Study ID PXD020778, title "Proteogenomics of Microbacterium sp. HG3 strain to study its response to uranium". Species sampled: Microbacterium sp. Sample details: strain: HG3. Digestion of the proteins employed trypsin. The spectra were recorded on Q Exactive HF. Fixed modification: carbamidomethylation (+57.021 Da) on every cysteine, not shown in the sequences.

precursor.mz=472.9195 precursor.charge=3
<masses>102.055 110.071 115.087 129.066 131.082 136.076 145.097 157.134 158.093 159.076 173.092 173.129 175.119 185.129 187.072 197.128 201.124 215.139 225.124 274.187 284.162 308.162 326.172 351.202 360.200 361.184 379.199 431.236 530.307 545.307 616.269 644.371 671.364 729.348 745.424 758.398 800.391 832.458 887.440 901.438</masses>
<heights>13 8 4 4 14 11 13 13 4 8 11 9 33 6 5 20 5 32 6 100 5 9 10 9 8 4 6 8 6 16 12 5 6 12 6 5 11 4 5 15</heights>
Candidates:
1. VLM(ox)PWSRAADVR [moderate, 65%]
2. ELTALAGTRDDVR [very low, 15%]
More than one sequence is compatible with the scan.
Assignments (best match): y1 at 175.119, y2 at 274.187, b3 at 360.200, y1-NH3 at 158.093, y7-NH3^2 at 379.199